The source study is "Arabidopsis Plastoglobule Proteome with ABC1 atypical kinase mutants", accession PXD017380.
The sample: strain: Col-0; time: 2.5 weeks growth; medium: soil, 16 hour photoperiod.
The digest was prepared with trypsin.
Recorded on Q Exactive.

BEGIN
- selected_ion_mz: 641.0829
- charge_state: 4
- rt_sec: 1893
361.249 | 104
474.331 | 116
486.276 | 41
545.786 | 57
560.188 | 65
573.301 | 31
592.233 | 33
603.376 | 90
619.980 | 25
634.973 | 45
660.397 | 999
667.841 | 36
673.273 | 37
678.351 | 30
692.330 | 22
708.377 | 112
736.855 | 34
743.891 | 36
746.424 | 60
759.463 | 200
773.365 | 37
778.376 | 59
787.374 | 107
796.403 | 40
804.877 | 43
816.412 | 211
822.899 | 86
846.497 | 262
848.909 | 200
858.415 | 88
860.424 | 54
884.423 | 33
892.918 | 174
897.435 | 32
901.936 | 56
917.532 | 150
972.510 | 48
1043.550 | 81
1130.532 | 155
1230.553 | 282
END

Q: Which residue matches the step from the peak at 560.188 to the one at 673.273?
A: The observed gap, 113.085, agrees with the residue mass of leucine or isoleucine (L/I), 113.084.

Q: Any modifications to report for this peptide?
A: Nope.

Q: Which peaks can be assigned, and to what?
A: y3 +TLK 361.249; y4 +I 474.331; y5 +E 603.376; y6 +G 660.397; y7 +V 759.463; y8 +S 846.497; y9 +A 917.532; b5 560.188; b6 +L 673.273; b11 1230.553; b13++ +KN 736.855; b14++ +T 787.374; b15++ +A 822.899; b16++ +A 858.415; b17++ +S 901.936; y10-NH3++ 486.276; b14-H2O++ 778.376; b17-H2O++ 892.918

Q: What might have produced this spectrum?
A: GDEEELSKENVKNTAASVGEITLK, secure, 99%

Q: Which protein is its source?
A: Oxygen-evolving enhancer protein 1-2, chloroplastic (PSBO2, Q9S841), residues 264 to 287; it is shared, with other genes numbering 4.